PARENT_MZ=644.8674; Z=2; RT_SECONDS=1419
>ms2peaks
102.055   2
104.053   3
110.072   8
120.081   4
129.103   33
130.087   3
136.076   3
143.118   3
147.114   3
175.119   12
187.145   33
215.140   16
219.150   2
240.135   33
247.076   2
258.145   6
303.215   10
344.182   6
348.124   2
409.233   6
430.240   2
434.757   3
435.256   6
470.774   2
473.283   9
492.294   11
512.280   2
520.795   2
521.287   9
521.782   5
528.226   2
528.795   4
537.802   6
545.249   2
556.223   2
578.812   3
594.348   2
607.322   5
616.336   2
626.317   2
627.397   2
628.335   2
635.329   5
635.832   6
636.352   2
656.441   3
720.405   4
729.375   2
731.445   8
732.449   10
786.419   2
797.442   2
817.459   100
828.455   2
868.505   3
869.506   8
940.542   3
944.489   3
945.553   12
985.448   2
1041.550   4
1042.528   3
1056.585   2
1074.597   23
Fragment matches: 102.06 is imm E, 120.08 is imm F, 175.12 is y1, 187.15 is a2, 215.14 is b2, 240.14 is internal EK-H2O, 258.15 is internal EK, 344.18 is b3, 409.23 is y7 2+, 473.28 is y8 2+, 492.29 is y4, 528.80 is y9-H2O 2+, 537.80 is y9 2+, 594.35 is y10 2+, 607.32 is y5, 636.35 is precursor-NH3 2+, 720.41 is y6, 797.44 is b7, 817.46 is y7, 945.55 is y8, 1056.59 is y9-H2O, 1074.60 is y9
Top candidate: TIEKPIDFVAR (0.99)
Error: +1.2 ppm | Cleavages seen: 8 of 10 | Organism: Methanococcus maripaludis | Observed mass: 1287.720 Da

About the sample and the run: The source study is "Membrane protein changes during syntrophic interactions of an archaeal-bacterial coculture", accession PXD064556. The study's record names Nitratidesulfovibrio vulgaris str. Hildenborough and Methanococcus maripaludis S2. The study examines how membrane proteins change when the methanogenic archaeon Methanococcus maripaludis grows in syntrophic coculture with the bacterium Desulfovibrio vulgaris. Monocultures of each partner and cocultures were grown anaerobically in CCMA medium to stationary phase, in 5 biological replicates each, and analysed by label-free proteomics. Experimental condition: treatment: monoculture; material: whole cells; medium: CCMA medium, anaerobic, 37 °C; time: stationary phase. The peptides result from digestion with trypsin. Acquisition: HCD on Orbitrap Exploris 480.